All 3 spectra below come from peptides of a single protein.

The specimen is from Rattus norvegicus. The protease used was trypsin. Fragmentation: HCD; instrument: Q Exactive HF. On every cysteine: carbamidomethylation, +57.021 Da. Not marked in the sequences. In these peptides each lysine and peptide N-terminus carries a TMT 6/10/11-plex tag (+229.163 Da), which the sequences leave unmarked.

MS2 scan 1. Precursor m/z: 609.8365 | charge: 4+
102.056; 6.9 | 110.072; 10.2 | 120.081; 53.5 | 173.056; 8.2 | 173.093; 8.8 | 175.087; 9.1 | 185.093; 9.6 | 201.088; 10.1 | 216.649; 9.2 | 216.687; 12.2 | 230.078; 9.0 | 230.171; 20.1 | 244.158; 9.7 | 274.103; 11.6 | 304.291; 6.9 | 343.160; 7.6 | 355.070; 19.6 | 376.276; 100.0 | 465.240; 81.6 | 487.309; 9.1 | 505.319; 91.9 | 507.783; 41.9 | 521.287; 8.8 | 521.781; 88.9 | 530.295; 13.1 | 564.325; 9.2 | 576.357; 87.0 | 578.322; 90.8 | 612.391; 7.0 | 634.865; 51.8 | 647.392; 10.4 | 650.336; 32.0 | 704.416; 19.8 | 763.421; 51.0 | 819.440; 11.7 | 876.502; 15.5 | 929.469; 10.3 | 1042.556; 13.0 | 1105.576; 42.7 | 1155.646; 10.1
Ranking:
- YHLGNDIILFTTDGAAEK, probability 99%
Assigned peaks: 102.06 E immonium | 110.07 H immonium | 120.08 F immonium | 173.06 internal DG | 173.09 internal AE-CO | 201.09 internal AE | 230.08 internal ND | 230.17 whole tag | 244.16 y2-H2O++ | 274.10 internal TDG | 343.16 internal NDI | 376.28 y1 | 465.24 b6++ | 487.31 y2-H2O | 505.32 y2 | 521.78 b7++ | 530.30 b2 | 576.36 y3 | 578.32 b8++ | 634.87 b9++ | 647.39 y4 | 704.42 y5 | 819.44 y6 | 929.47 b6 | 1042.56 b7 | 1155.65 b8

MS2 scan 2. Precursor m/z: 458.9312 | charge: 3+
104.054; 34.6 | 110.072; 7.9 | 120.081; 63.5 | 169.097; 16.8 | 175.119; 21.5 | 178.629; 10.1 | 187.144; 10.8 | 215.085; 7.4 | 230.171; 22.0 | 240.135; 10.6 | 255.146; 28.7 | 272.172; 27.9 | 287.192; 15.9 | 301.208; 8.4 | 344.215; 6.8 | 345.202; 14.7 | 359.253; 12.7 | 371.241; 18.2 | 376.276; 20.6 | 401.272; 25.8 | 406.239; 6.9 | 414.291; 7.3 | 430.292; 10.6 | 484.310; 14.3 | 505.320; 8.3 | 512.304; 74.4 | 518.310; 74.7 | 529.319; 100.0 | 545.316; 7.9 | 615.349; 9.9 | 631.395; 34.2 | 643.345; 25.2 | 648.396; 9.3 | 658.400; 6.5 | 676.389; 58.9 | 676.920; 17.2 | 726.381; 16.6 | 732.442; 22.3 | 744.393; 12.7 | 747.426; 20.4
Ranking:
- GPQMTLFVPR, probability 99%
Assigned peaks: 104.05 M immonium | 120.08 F immonium | 175.12 y1 | 230.17 whole tag | 255.15 y2-NH3 | 272.17 y2 | 287.19 b1 | 371.24 y3 | 484.31 a3 | 512.30 b3 | 518.31 y4 | 615.35 a4 | 631.40 y5 | 643.35 b4 | 726.38 b5-H2O | 732.44 y6 | 744.39 b5

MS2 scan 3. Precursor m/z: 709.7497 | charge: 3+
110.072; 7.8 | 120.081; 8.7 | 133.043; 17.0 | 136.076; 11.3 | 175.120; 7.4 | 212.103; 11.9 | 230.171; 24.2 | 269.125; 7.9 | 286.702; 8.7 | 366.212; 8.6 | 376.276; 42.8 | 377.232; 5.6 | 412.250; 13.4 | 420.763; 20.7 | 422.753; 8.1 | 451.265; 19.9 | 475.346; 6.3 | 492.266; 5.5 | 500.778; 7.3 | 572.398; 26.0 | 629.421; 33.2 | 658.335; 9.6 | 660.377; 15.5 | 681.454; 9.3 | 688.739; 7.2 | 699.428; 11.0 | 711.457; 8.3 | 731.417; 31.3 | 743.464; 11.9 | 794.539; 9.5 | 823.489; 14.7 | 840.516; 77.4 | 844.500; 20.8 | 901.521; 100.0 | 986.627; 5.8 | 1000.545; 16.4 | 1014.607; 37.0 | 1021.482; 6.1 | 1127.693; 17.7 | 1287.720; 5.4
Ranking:
- TVTEALGILCPNGPVK, probability 99%
Assigned peaks: 133.04 C(cam) immonium | 212.10 internal PN | 230.17 whole tag | 269.13 internal PNG | 286.70 y3++ | 376.28 y1 | 412.25 y6-NH3++ | 420.76 y6++ | 475.35 y2 | 492.27 y7-NH3++ | 500.78 y7++ | 572.40 y3 | 629.42 y4 | 660.38 b4 | 731.42 b5 | 743.46 y5 | 823.49 y6-NH3 | 840.52 y6 | 844.50 b6 | 901.52 b7 | 1000.55 y7 | 1014.61 b8 | 1127.69 b9 | 1287.72 b10

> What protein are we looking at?
Beta-galactosidase (Glb1, A6I3N5).

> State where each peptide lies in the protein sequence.
YHLGNDIILFTTDGAAEK (210-227), TVTEALGILCPNGPVK (385-400), GPQMTLFVPR (598-607).

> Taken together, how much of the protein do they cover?
Together they cover 44 out of 647 residues (7%).